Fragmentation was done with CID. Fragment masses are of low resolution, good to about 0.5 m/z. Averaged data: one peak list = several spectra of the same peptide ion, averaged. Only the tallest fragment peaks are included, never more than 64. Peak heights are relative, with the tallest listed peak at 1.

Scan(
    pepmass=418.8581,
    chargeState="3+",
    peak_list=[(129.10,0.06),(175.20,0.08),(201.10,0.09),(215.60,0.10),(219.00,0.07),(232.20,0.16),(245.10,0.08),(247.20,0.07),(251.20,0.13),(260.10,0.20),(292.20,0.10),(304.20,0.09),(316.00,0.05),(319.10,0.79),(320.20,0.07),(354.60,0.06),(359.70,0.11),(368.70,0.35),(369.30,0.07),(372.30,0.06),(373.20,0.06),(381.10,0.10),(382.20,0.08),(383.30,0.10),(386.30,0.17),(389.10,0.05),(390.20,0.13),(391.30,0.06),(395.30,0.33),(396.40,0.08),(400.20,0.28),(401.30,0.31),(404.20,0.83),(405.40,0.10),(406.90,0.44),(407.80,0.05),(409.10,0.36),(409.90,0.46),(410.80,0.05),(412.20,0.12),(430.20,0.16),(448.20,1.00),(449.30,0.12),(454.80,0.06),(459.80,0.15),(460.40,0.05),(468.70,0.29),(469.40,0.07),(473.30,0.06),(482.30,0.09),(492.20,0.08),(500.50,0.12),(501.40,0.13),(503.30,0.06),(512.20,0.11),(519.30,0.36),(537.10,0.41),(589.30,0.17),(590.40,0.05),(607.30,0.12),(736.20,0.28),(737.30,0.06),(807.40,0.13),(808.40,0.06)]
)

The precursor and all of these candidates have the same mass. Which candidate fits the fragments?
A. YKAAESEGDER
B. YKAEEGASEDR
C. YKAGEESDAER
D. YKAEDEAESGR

It is D, YKAEDEAESGR. Ion types: b and y; matched: 6 for A, 5 for B, 5 for C and 18 for D.

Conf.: 99%
Annotation: 175.20: y1 | 232.20: y2 | 319.10: y3 | 448.20: y4 | 519.30: y5 | 260.10: y5++ | 482.30: y9++ | 292.20: b2 | 492.20: b4 | 607.30: b5 | 304.20: b5++ | 736.20: b6 | 368.70: b6++ | 807.40: b7 | 404.20: b7++ | 468.70: b8++ | 512.20: b9++ | 430.20: y4-H2O | 251.20: y5-H2O++ | 473.30: y9-H2O++ | 589.30: b5-H2O | 359.70: b6-H2O++ | 395.30: b7-H2O++ | 459.80: b8-H2O++ | 503.30: b9-H2O++ | 449.30: y4 isotope | 590.40: b5-H2O isotope | 737.30: b6 isotope | 808.40: b7 isotope